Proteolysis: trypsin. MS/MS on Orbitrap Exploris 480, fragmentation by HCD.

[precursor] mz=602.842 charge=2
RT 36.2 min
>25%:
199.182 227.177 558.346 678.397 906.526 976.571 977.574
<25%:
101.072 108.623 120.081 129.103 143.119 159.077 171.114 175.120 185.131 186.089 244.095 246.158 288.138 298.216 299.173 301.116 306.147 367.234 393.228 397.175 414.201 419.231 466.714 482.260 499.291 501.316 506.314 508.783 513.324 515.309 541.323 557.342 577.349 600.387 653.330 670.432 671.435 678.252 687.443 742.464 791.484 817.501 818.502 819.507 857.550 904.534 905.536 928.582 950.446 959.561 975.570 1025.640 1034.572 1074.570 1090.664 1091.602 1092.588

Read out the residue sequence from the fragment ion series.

From precursor m/z 602.842 and charge 2+, the neutral mass comes to 1203.669 Da.

For the y series, read from the C-terminus and start from water plus a proton (19.018):
y1 175.120: +156.102 = R
y2 246.158: +71.038 = A
y3 393.228: +147.070 = F
y4 506.314: +113.086 = L/I
y5 577.349: +71.035 = A
y6 678.397: +101.048 = T
y7 791.484: +113.087 = L/I
y9 1034.572: +243.088 = a gap that could be D + Q, or E + N, or G + W
y10 1091.602: +57.030 = G
Step from the final y ion to the whole peptide (MH+): 113.07 = L/I

Reading from the N-terminal end, the b series starts at a proton (1.007):
b2 171.114: +170.107 = a gap that could be A + V, or G + L/I
b3 299.173: +128.059 = Q
b4 414.201: +115.028 = D

Result: LGQDITALFAR, 1203.661 Da (calculated). The mass differences alone cannot distinguish L from I.

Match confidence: very high, 99%
Peak labels: 678.397 (y6+), 791.484 (y7+), 1091.602 (y10+), 577.349 (y5+), 175.120 (y1+), 101.072 (immonium Q), 414.201 (b4+), 508.783 (y9-H2O++), 393.228 (y3+), 120.081 (immonium F), 506.314 (y4+), 171.114 (b2+), 301.116 (int(GQD)), 143.119 (a2+), 299.173 (b3+), 246.158 (y2+), 1074.570 (y10-NH3+), 397.175 (b4-NH3+), 1034.572 (y9+)
Likely co-fragmented peptide: IIASFLPTAIR [z=2] - 227.177 (b2+), 298.216 (b3+), 557.342 (y5+), 670.432 (y6+), 817.501 (y7+), 904.534 (y8+), 975.570 (y9+)